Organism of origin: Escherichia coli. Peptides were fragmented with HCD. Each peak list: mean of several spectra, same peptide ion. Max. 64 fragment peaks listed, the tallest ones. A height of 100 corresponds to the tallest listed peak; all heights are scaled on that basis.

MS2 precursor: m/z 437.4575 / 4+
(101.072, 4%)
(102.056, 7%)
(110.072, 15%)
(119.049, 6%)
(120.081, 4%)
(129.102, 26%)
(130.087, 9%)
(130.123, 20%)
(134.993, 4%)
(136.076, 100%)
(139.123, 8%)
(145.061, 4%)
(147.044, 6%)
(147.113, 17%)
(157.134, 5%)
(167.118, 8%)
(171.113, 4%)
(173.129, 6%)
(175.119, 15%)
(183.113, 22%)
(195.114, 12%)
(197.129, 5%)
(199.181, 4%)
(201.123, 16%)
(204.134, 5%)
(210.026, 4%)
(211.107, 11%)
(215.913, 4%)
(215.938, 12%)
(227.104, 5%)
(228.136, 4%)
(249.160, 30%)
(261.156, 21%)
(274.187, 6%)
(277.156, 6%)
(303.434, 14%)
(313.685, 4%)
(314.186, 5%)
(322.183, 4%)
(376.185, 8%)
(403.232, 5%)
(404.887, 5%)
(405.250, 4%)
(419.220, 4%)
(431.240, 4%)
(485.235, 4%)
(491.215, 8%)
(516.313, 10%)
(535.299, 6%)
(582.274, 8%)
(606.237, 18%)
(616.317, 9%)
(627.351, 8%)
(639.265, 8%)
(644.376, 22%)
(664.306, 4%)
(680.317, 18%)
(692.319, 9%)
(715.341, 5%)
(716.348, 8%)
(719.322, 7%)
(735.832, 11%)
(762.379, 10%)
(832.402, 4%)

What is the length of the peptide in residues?
Length: 16 residues.

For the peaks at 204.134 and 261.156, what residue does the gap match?
It works out to 57.022, which fits glycine (G) (residue mass 57.021).

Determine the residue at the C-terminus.
Lysine, symbol K.

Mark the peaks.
[(147.11, "y1 +K"), (204.13, "y2 +G"), (261.16, "y3 +G"), (376.19, "y4 +D"), (491.22, "y5 +D"), (606.24, "y6 +D"), (719.32, "y7 +I"), (832.40, "y8 +I"), (485.24, "y9++ +H"), (582.27, "y11++ +GH"), (692.32, "y13++ +GY"), (735.83, "y14++ +S"), (277.16, "b2 +YL"), (129.10, "y1-H2O"), (130.09, "y1-NH3"), (249.16, "a2"), (145.06, "SG internal"), (173.13, "LS-CO internal"), (183.11, "LS-H2O internal"), (201.12, "LS internal"), (110.07, "imm H"), (136.08, "imm Y")]

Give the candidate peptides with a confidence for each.
  YLSGYGHHIIDDDGGK: 99%

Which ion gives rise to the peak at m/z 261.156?
m/z: 261.156 | Ion: y3 | Description: the last 3 residues (GGK), charge 1+

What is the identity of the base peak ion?
The peak at m/z 136.076 is imm Y: the immonium ion of tyrosine.